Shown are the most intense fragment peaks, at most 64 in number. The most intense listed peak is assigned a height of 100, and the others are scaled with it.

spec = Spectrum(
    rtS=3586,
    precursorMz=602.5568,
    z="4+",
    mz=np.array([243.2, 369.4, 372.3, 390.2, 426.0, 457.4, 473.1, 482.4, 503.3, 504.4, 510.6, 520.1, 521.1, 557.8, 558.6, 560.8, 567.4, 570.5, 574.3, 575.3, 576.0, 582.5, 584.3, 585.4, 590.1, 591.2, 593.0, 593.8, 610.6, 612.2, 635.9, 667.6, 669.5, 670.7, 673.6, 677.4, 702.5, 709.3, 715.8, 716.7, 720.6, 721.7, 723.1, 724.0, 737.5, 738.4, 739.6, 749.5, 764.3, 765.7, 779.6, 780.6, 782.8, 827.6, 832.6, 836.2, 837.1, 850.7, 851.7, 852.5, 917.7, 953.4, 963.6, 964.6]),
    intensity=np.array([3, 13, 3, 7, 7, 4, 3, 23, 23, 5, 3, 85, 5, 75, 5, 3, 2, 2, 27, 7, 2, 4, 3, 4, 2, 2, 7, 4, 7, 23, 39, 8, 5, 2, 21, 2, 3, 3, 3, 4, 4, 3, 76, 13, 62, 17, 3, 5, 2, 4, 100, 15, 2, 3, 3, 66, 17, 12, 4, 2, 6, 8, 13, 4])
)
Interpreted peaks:
* 369.4 = y6 2+
* 390.2 = y3
* 482.4 = y8 2+ or b13 3+
* 503.3 = y4
* 504.4 = y4 isotope
* 520.1 = b14 3+
* 557.8 = b15 3+
* 574.3 = y5
* 575.3 = y5 isotope
* 612.2 = b16 3+
* 635.9 = b17 3+
* 673.6 = b18 3+
* 723.1 = b13 2+
* 737.5 = y6
* 738.4 = y6 isotope
* 779.6 = b14 2+
* 836.2 = b15 2+
* 850.7 = y7
* 851.7 = y7 isotope
* 953.4 = b17 2+
* 963.6 = y8
* 964.6 = y8 isotope
Putative peptide: VAHALC[Carbamidomethyl]SHVDEPQLLYAIENK, 99%
Molecular formula: C106H167N29O33S | Calculated monoisotopic mass: 2406.2002 Da | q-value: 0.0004 | Protein: Ryanodine receptor 2 (Ryr2, E9Q401) | Neutral mass: 2406.198 Da | Stretches of unproven order: V1-Q13, E19-K21

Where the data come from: Biological source: Mus musculus. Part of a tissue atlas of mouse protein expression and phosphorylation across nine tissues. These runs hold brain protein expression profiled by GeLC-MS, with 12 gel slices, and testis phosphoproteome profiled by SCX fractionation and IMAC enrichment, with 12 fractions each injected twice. Sample details: run type: fraction series; material: brain; extract: whole proteome, in-gel tryptic digest; fraction: 1. The proteins had been digested by trypsin. Mass spectrometer: LTQ Orbitrap. Fragmentation method: CID. Fragment tolerance: 0.5 m/z.